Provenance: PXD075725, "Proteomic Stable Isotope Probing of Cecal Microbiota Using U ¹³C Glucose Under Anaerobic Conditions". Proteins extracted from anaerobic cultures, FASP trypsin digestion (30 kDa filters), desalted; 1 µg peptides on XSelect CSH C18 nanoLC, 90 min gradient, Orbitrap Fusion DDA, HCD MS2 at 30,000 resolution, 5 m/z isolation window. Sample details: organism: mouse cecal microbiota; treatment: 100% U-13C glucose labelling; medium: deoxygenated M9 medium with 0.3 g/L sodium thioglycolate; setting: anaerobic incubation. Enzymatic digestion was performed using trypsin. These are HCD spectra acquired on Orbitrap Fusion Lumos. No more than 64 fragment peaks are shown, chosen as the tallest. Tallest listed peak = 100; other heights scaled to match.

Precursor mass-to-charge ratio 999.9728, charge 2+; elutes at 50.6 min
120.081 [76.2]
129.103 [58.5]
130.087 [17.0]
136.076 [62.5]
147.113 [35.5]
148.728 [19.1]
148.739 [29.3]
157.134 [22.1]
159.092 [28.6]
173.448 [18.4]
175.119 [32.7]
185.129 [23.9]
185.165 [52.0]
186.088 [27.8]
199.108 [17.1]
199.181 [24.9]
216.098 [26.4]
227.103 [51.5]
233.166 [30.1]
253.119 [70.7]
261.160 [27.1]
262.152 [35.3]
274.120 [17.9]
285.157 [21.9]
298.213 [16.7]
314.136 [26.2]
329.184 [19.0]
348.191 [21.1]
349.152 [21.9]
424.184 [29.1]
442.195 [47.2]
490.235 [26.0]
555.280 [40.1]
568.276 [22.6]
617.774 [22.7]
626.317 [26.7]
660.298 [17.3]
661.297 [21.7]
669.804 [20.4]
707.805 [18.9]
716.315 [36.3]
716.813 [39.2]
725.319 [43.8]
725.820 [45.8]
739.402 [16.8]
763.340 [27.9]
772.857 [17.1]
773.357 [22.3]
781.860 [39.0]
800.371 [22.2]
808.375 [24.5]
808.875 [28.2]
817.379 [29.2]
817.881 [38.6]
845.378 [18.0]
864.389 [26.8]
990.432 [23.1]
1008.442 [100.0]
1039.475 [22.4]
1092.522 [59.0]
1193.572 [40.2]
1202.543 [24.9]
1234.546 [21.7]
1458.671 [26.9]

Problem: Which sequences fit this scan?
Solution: YGQGKNDTGSPESQIALFS
Probability correct: 0.99

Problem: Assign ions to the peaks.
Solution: 120.081 is immonium F, 136.076 is immonium Y, 253.119 is y2, 298.213 is int. IAL, 314.136 is int. SPE, 329.184 is int. SQI, 348.191 is y3-H2O, 349.152 is b3, 442.195 is int. PESQ, 555.280 is int. PESQI, 617.774 is b12 2+, 626.317 is int. PESQIA, 716.315 is b14-H2O 2+, 716.813 is b14-H2O 2+ 13C, 725.319 is b14 2+, 725.820 is b14 2+ 13C, 763.340 is b7, 772.857 is b15-H2O 2+, 773.357 is b15-H2O 2+ 13C, 781.860 is b15 2+, 808.375 is b16-H2O 2+, 808.875 is b16-H2O 2+ 13C, 817.379 is b16 2+, 817.881 is b16 2+ 13C, 864.389 is b8, 990.432 is b10-H2O, 1008.442 is b10, 1234.546 is b12

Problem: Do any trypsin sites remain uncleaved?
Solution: Cleavage did not occur after K5; the total is 1.

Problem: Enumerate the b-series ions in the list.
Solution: b3, b7, b8, b10, b12, b14, b15 and b16.